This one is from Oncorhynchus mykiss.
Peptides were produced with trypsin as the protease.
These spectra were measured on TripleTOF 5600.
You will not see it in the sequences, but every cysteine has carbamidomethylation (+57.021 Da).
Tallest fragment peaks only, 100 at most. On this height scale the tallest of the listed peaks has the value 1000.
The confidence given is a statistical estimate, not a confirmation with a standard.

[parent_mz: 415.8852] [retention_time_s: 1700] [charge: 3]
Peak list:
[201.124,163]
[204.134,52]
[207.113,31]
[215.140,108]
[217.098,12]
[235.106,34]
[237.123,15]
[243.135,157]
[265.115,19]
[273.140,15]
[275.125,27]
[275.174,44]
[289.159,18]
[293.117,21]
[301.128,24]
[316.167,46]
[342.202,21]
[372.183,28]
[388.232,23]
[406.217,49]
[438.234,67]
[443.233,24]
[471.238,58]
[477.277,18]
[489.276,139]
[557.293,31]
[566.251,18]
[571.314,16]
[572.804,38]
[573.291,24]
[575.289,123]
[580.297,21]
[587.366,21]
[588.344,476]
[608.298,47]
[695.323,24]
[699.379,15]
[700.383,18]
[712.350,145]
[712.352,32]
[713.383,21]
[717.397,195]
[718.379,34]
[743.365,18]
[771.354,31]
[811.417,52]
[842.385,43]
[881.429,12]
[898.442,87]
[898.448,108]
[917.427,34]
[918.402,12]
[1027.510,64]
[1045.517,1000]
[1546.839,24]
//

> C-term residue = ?
K, lysine.

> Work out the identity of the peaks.
204.13: y2 +GK; 275.17: y3 +A; 438.23: y4 +Y; 575.29: y5 +H; 712.35: y6 +H; 811.42: y7 +V; 406.22: y7++; 898.45: y8 +S; 1045.52: y9 +F; 572.80: y10++ +V; 201.12: b2 +TV; 695.32: y6-NH3; 881.43: y8-NH3; 1027.51: y9-H2O; 207.11: FS-CO internal; 217.10: FS-H2O internal; 235.11: FS internal; 275.13: HH internal; 301.13: HY internal; 471.24: FSVH internal

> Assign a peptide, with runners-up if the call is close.
TVFSVHHYAGK [99%]